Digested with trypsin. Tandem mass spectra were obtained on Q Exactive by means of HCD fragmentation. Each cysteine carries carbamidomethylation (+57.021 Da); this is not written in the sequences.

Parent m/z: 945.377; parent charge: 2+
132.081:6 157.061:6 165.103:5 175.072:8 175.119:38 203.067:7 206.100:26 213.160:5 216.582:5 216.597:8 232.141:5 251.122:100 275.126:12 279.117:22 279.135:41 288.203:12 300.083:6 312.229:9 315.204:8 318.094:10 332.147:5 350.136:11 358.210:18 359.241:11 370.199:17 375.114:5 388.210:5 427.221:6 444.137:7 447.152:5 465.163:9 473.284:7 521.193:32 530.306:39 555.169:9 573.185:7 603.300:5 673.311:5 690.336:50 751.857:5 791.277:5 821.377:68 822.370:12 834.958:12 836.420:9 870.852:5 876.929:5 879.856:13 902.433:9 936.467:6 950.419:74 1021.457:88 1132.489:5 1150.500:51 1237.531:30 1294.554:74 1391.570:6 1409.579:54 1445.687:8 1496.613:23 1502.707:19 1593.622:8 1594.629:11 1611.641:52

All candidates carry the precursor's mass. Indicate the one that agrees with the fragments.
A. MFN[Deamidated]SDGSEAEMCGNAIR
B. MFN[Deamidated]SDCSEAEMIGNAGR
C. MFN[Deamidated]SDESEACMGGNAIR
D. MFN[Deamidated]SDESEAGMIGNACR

MFN[Deamidated]SDGSEAEMCGNAIR (A). Per candidate, the matched b and y ions number 17 for A, 8 for B, 11 for C and 9 for D.

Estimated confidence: 0.99
Peak assignments: 175.119 -> y1, 288.203 -> y2, 359.241 -> y3, 473.284 -> y4, 530.306 -> y5, 690.336 -> y6, 821.377 -> y7, 950.419 -> y8, 1021.457 -> y9, 1150.500 -> y10, 1237.531 -> y11, 1294.554 -> y12, 1409.579 -> y13, 1496.613 -> y14, 1611.641 -> y15, 879.856 -> y16^2, 279.117 -> b2, 673.311 -> y6-NH3, 1132.489 -> y10-H2O, 1391.570 -> y13-H2O, 1593.622 -> y15-H2O, 870.852 -> y16-H2O^2, 251.122 -> a2, 175.072 -> int N[Deamidated]S-CO, 203.067 -> int N[Deamidated]S, 300.083 -> int N[Deamidated]SD-H2O, 318.094 -> int N[Deamidated]SD, 350.136 -> int FN[Deamidated]S, 375.114 -> int N[Deamidated]SDG, 465.163 -> int FN[Deamidated]SD, 1594.629 -> y15-H2O 13C